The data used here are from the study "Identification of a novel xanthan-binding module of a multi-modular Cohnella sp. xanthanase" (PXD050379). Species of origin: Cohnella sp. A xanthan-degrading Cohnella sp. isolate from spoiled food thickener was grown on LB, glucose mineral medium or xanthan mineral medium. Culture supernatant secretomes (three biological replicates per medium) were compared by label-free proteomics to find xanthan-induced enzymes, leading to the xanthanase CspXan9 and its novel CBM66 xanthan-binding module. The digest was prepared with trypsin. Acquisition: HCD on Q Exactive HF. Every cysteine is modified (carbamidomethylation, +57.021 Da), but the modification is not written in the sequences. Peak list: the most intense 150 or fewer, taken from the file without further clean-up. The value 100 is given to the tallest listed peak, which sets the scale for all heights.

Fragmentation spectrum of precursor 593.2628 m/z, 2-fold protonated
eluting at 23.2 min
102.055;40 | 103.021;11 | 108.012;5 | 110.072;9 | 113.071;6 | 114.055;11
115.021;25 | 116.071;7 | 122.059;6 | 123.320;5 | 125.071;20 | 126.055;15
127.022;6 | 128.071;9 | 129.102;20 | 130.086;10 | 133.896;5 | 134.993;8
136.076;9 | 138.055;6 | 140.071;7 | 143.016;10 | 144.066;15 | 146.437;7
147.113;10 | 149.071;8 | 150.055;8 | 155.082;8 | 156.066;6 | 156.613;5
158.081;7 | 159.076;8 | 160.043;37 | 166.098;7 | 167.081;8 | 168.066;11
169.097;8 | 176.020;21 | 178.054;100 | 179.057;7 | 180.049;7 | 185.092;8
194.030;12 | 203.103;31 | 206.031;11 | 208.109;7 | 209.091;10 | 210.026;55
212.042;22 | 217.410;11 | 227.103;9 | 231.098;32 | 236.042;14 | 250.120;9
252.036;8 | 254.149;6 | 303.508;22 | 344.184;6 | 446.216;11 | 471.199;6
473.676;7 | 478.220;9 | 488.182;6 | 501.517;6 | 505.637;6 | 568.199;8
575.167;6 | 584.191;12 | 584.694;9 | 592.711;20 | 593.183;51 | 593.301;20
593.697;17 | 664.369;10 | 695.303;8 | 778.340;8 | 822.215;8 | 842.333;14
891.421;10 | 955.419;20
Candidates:
1) TELM[Oxidation]M[Oxidation]NTGEK [0.90]
Chemical formula: C46H80N12O20S2; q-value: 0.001; Order taken from the database: T1-E2, M5-E9
What each peak is: 102.06 (immonium E) | 129.10 (y1-H2O) | 130.09 (y1-NH3) | 147.11 (y1) | 203.10 (a2) | 231.10 (b2) | 344.18 (b3) | 446.22 (y8-CH4SO++) | 478.22 (y8++) | 695.30 (y6) | 778.34 (y7-CH4SO) | 842.33 (y7) | 891.42 (y8-CH4SO) | 955.42 (y8)